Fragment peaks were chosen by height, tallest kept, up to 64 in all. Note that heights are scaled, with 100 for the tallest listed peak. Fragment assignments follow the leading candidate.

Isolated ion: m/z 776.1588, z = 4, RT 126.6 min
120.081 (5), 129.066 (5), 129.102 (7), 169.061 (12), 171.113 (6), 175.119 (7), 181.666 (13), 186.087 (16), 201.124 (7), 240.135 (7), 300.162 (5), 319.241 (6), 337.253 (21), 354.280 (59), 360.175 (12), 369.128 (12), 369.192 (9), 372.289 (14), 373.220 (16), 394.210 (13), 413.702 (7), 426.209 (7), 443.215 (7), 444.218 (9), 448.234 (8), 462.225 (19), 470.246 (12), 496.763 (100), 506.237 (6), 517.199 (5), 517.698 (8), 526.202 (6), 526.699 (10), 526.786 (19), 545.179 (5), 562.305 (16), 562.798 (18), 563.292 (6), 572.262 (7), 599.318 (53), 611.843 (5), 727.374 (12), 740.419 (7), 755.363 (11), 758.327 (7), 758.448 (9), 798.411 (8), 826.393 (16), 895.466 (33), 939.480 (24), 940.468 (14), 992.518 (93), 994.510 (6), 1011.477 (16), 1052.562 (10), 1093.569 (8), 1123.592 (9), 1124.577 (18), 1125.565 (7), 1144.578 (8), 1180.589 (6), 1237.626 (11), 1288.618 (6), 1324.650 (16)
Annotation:
m/z 175.119: y1 +R
m/z 373.220: y3 +PT
m/z 599.318: y5 +PE
m/z 300.162: y5^2
m/z 727.374: y6 +Q
m/z 798.411: y7 +A
m/z 895.466: y8 +P
m/z 448.234: y8^2
m/z 992.518: y9 +P
m/z 496.763: y9^2
m/z 1093.569: y10 +T
m/z 1180.589: y11 +S
m/z 1324.650: y13 +SG
m/z 186.087: b2 +GQ
m/z 1011.477: b10
m/z 169.061: b2-17
m/z 171.113: internal AV
m/z 201.124: internal SI
m/z 394.210: internal PPAQ
Candidates:
#1 GQPTDQELAALIAVLGSISGSTPPAQPEPTR, probability 0.90
PTMs: none; Matched intensity: 46%; Bonds covered: 12 of 30; Precursor neutral mass: 3100.606 Da; Residues whose order the peaks leave open: G1-Q2, P3-A10, L11-I18, S19-G20, P27-E28, P29-T30

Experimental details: Sample: Mycobacterium tuberculosis H37Rv. Protease used: trypsin. MS instrument: Orbitrap Eclipse.